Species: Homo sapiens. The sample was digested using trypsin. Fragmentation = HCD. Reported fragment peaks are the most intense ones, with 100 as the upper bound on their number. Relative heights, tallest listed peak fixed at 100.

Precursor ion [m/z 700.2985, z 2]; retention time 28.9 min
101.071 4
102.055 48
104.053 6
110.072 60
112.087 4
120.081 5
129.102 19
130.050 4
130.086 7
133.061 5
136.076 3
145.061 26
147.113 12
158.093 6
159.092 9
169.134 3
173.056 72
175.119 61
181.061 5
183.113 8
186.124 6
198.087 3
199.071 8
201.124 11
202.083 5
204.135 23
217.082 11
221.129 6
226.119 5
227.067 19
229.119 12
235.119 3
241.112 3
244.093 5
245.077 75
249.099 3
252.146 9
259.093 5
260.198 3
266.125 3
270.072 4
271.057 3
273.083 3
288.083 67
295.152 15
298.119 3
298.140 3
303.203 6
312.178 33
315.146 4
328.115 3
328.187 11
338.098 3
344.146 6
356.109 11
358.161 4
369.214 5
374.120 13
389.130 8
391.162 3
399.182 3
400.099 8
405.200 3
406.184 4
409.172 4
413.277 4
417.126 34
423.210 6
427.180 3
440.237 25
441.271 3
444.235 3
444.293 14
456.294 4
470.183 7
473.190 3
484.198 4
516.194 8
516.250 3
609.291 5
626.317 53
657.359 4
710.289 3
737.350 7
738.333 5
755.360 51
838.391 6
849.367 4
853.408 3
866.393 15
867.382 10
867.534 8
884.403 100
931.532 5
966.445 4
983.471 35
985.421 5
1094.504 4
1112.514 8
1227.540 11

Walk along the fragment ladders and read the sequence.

For precursor m/z 700.2985 and charge 2+: neutral mass 1398.582 Da.

The y ladder begins at 19.018 (water plus a proton) and is read from the C-terminus:
y1 175.119: +156.101 = R
y2 312.178: +137.059 = H
y3 440.237: +128.059 = Q
y4 626.317: +186.080 = W
y5 755.360: +129.043 = E
y6 884.403: +129.043 = E
y7 983.471: +99.068 = V
y8 1112.514: +129.043 = E
y9 1227.540: +115.026 = D
The last y ion falls 172.05 short of MH+, which corresponds to possibly D + G

From a start of one proton (1.007), the b ions read from the N-terminal end:
b(n) 173.056: +172.049 = possibly D + G
b(n) 288.083: +115.027 = D
b(n) 417.126: +129.043 = E
b(n) 516.194: +99.068 = V

Together the steps give [172.049]DEVEEWQHR, with each open stretch written as its mass.

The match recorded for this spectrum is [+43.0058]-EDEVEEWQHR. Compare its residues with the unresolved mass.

- [+43.0058]-E: calculated 172.048, observed 172.049
Calculated mass 1398.580 Da; observed 1398.582 Da.

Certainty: very high
Annotated peaks: imm(Q) (101.07), imm(E) (102.06), imm(H) (110.07), imm(R-NH3) (112.09), a_1 (145.06), y_1-NH3 (158.09), imm(W) (159.09), b_1 (173.06), y_1 (175.12), internal EV-CO (201.12), internal DE-CO (217.08), internal DE-H2O (227.07), internal EV (229.12), internal DE (245.08), internal EE (259.09), internal QH (266.13), b_2-H2O (270.07), b_2 (288.08), y_2-NH3 (295.15), y_2 (312.18), internal WQ (315.15), internal DEV (344.15), internal EVE (358.16), a_3 (389.13), b_3 (417.13), y_3-NH3 (423.21), y_3 (440.24), internal DEVE (473.19), b_4 (516.19), y_4-NH3 (609.29), y_4 (626.32), y_5-H2O (737.35), y_5-NH3 (738.33), y_5 (755.36), y_6-H2O (866.39), y_6-NH3 (867.38), y_6 (884.40), y_7-NH3 (966.45), y_7 (983.47), y_8-H2O (1094.50), y_8 (1112.51), y_9 (1227.54)